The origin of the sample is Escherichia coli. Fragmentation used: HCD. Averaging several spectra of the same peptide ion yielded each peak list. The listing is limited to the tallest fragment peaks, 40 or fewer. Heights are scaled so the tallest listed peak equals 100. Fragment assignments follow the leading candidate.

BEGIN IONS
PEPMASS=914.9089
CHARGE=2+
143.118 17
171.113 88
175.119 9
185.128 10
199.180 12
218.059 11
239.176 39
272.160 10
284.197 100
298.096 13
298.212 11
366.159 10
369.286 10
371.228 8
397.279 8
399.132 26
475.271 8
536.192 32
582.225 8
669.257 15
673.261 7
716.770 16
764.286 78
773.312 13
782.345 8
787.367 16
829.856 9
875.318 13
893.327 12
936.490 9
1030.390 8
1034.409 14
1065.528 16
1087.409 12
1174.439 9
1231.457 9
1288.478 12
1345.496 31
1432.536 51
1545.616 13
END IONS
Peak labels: 143.118 is a2, 171.113 is b2, 185.128 is int. AL, 218.059 is int. C(+57.02)G, 284.197 is b3, 298.096 is int. HC(+57.02), 298.212 is int. ALL, 366.159 is int. PMH, 369.286 is a4, 371.228 is int. LLSG, 397.279 is b4, 399.132 is y3, 536.192 is y4, 673.261 is y13^2, 716.770 is y14^2, 764.286 is y6, 773.312 is y15^2, 829.856 is y16^2, 875.318 is y7-18, 893.327 is y7, 936.490 is b11, 1030.390 is y8, 1065.528 is b12, 1087.409 is y9, 1174.439 is y10, 1231.457 is y11, 1288.478 is y12, 1345.496 is y13, 1432.536 is y14, 1545.616 is y15
First choice: VALLSGGGSGHEPMHC(+57.02)GY 0.99
Modifications: carbamidomethylation on C16 | Calculated monoisotopic mass: 1827.8032 Da | Explained intensity: 83% | Bond coverage: 13 of 17 | Protein match: PEP-dependent dihydroxyacetone kinase, dihydroxyacetone-binding subunit DhaK (dhaK, P76015) | Species: Escherichia coli | Residues the ladder does not order: V1-A2, P13-M14, C16-Y18